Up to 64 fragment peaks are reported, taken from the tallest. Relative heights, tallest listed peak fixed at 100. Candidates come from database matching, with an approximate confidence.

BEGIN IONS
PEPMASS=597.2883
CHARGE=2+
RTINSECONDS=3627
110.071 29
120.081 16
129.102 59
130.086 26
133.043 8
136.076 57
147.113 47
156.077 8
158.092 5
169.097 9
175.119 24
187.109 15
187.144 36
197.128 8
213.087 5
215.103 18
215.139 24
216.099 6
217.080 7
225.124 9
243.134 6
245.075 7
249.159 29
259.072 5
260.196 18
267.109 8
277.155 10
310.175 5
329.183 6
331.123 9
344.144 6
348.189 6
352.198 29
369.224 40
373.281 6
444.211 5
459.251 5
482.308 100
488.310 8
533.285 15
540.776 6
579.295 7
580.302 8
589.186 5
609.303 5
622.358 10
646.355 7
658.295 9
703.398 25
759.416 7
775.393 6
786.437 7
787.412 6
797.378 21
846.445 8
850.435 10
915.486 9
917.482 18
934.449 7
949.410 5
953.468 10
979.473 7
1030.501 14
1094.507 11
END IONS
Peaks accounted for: y1-H2O = 129.102, y1-NH3 = 130.086, y1 = 147.113, a2 = 187.109, b2 = 215.103, y2 = 260.196, int. SQD = 331.123, b3 = 344.144, y6^2 = 352.198, y3 = 373.281, int. SQDI = 444.211, y4 = 488.310, y6 = 703.398, y7-CH4SO = 786.437, y7 = 850.435, y8 = 979.473, y9-CH4SO = 1030.501, y9 = 1094.507
Best hit: VDEM(ox)SQDIIK
Estimated confidence: almost certain
Mods: oxidation on M4
Formula: C49H84N12O20S
Monoisotopic mass: 1192.5646 Da
Cleavages seen: 8 of 9
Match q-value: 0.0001
Species: Mus musculus
Observed mass: 1192.562 Da
Likely interfering peptide: LYASHSQFIK [z=2] - b2 = 277.155, b3 = 348.189, y5 = 622.358, y6 = 759.416, y7 = 846.445, y8 = 917.482

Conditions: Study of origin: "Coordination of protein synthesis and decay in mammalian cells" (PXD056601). Species sampled: Mus musculus. Enzyme: trypsin. The measurements used Orbitrap Exploris 480 as the mass spectrometer and HCD for fragmentation.